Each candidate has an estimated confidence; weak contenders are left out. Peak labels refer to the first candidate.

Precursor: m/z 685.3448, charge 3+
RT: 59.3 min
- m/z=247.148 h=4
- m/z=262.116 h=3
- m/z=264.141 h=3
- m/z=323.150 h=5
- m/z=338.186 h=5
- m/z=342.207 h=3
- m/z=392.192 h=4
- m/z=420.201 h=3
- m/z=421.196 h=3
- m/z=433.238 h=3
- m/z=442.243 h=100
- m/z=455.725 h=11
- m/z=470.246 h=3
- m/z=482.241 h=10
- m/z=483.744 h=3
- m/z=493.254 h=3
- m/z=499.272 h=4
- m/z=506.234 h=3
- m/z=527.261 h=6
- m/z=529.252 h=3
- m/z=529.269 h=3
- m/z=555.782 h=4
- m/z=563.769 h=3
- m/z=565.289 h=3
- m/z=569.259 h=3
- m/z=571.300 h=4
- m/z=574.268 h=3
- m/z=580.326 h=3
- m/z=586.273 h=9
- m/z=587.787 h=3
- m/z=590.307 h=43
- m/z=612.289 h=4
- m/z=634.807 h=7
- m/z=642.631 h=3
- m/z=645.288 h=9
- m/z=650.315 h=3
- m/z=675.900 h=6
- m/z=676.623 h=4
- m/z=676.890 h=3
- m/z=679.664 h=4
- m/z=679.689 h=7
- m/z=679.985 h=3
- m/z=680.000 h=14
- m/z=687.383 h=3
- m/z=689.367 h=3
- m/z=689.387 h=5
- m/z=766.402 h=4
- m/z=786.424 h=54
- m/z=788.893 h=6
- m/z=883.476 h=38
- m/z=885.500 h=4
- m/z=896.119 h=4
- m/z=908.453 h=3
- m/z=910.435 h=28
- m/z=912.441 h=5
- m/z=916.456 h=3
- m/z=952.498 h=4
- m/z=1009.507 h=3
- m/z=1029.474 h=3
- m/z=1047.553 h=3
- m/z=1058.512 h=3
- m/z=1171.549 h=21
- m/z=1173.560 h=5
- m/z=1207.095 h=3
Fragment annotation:
- 493.254: y4
- 590.307: y5
- 689.367: y6
- 786.424: y7
- 883.476: y8
- 442.243: y8++
- 499.272: y9++
- 645.288: b6
- 910.435: b9
- 1171.549: b11
- 679.664: prec-NH3+++
- 527.261: int PPAFN
Putative peptide: LPTM[+15.9949]EGPPAFNPPVPFNGR
How sure: 0.90
Competing matches: none
Modified residues: oxidation on M4 | Precursor error: +1.7 ppm | Intensity explained: 59% | Order not fixed by the main ion series: L1-G6, P7-A9, F16-R19

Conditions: Origin (species): Bos taurus. Recorded for this sample: material: feces; setting: rewilded free-ranging herd, forest and coastal foraging; extract: microbial cell protein, in-gel tryptic digest. The sample was digested using trypsin. Measured on timsTOF Pro.